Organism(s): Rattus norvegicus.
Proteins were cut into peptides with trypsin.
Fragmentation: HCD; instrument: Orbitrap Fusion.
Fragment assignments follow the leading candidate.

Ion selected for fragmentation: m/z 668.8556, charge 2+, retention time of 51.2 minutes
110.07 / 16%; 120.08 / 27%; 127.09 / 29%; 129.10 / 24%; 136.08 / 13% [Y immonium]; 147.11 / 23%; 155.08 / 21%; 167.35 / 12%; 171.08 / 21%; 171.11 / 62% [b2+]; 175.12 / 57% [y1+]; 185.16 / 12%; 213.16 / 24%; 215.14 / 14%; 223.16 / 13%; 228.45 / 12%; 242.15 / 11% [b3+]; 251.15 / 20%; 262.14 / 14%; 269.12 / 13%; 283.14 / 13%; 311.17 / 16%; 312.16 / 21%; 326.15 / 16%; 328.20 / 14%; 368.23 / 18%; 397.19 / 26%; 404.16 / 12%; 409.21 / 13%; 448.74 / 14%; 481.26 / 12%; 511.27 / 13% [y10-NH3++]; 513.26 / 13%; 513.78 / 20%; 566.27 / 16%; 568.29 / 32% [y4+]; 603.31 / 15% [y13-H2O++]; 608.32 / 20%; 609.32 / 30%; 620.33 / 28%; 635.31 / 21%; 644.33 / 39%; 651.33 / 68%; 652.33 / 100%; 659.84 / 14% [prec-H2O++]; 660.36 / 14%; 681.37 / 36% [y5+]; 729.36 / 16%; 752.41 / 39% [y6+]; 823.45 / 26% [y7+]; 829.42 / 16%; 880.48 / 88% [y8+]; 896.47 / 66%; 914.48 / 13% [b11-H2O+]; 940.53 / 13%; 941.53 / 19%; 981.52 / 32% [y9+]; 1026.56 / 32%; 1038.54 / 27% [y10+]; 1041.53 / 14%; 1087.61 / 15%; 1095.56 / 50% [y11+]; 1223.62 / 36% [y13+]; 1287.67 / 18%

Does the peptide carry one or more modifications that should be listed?
No reportable modification.

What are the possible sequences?
IGAGGTGAALYVMR
Posterior probability: 99%

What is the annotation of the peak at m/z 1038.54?
Peak m/z 1038.54 -> y10+: the last 10 residues (GTGAALYVMR), charge 1+.

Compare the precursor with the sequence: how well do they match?
Calculated m/z 668.8557 implies an error of -0.2 ppm.

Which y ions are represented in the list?
y1, y4, y5, y6, y7, y8, y9, y10, y11 and y13.